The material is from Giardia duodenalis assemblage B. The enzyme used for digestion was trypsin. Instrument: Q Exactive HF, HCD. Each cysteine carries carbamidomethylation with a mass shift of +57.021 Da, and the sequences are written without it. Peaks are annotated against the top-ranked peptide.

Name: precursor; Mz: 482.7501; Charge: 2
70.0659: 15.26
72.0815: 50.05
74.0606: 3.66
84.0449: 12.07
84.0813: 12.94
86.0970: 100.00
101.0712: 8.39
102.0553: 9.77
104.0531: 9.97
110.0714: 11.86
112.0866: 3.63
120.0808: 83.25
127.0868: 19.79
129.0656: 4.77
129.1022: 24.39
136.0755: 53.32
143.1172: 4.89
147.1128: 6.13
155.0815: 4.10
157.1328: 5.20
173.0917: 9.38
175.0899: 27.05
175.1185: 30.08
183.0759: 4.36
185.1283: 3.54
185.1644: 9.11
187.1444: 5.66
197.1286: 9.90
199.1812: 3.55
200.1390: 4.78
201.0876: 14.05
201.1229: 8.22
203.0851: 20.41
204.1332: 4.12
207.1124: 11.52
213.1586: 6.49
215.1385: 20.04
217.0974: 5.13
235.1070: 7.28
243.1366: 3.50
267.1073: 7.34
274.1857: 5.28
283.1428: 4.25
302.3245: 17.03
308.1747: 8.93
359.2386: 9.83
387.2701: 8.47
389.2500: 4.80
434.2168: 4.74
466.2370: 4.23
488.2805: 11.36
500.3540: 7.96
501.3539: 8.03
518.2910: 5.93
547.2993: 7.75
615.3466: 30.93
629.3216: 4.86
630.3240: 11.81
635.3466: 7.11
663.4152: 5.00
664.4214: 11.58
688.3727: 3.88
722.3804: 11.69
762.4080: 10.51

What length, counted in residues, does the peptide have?
It has 8 residues.

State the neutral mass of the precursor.
963.486 Da, obtained as 2 × (m/z − 1.00728).

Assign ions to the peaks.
{"immonium L/I": 86.0970, "immonium F": 120.0808, "y5": 615.3466, "y1": 175.1185, "a2": 175.0899, "b2": 203.0851, "int(LT)": 215.1385, "immonium P": 70.0659, "immonium E-H2O": 84.0449, "y6": 762.4080, "immonium M": 104.0531, "int(LT-H2O)": 197.1286, "immonium E": 102.0553, "y5++": 308.1747, "y4": 518.2910, "int(LT-CO)": 187.1444, "y3": 389.2500, "immonium T": 74.0606, "immonium R-NH3": 112.0866}

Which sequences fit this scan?
#1 AMFPELTR, 99%

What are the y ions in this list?
y1, y3, y4, y5 and y6.

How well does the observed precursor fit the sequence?
We calculate m/z 482.7497, so the error is +0.9 ppm.